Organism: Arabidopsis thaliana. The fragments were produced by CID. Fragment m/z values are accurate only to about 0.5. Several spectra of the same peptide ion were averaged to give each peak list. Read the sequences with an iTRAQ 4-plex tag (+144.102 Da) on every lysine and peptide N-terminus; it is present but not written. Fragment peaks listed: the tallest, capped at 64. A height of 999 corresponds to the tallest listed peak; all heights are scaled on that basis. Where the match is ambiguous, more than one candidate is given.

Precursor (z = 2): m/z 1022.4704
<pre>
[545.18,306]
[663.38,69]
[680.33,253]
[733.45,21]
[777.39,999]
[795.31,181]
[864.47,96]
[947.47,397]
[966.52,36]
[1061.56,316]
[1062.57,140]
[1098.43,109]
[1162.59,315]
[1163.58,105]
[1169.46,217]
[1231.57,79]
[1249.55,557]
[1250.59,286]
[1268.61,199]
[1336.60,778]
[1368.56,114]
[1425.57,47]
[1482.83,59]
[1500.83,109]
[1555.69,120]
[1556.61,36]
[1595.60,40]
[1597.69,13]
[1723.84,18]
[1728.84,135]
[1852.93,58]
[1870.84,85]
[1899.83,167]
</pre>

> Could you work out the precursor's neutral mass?
2042.926 Da, calculated as (m/z − 1.00728) × 2.

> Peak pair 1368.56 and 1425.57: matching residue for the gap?
Difference 57.01, in line with glycine (G) (residue mass 57.02).

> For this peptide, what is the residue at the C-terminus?
Arginine, symbol R.

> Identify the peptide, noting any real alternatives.
GDNNYSSTNAVTGESVER
Probability: 0.99

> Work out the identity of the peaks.
777.39 -> y7 | 947.47 -> y9 +AV | 1061.56 -> y10 +N | 1162.59 -> y11 +T | 1249.55 -> y12 +S | 1336.60 -> y13 +S | 545.18 -> b4 | 795.31 -> b6 +YS | 1368.56 -> b12 | 1425.57 -> b13 +G | 1231.57 -> y12-H2O | 1482.83 -> y14-NH3 | 1595.60 -> y15-H2O | 966.52 -> b8-NH3 | 1723.84 -> b16-NH3 | 1852.93 -> b17-NH3 | 680.33 -> a5 | 864.47 -> y16(2+) or b7-H2O | 1062.57 -> y10 isotope | 1163.58 -> y11 isotope | 1250.59 -> y12 isotope

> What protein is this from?
2-isopropylmalate synthase 2, chloroplastic (IPMS2, Q9C550), residues 566 to 583.

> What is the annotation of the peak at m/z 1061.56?
What appears at m/z 1061.56 is y10, namely the last 10 residues (NAVTGESVER), charge 1+.

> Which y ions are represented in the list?
y7, y9, y10, y11, y12 and y13.

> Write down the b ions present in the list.
b4, b6, b12 and b13.